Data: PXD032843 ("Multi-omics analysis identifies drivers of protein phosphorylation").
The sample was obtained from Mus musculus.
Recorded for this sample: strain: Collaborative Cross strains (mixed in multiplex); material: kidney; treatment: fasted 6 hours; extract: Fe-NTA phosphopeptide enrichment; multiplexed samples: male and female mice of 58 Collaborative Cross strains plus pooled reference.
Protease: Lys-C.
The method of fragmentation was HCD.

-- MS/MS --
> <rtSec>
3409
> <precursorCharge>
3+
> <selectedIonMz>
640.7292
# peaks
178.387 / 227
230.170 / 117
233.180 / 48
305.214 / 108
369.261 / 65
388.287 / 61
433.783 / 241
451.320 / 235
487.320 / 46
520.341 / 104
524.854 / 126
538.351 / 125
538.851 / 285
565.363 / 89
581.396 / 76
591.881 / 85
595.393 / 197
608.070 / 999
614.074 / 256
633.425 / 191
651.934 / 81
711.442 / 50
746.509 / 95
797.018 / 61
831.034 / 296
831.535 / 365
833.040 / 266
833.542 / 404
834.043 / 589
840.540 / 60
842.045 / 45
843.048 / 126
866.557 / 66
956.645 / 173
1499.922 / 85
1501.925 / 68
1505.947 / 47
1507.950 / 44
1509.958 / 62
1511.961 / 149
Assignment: [TMTpro]-K[TMTpro]EPLIIS[Phospho]K[TMTpro]
Certainty: more likely than not, 65%
Competing matches: [TMTpro]-K[TMTpro]EPLILS[Phospho]K[TMTpro], less likely, 35%
I/L variants: identical fragment masses.
Neutral mass: 1919.166 Da
Peak assignments for the first candidate: {"whole tag": 305.214, "b1 2+": 369.261, "b2 2+": 433.783, "y1": 451.320, "y2-H3PO4": 520.341, "b4 2+": 538.851, "b5 2+": 595.393, "precursor-H3PO4 3+": 608.070, "y3-H3PO4": 633.425, "b6 2+": 651.934, "y4-H3PO4": 746.509, "b2": 866.557, "y6-H3PO4": 956.645}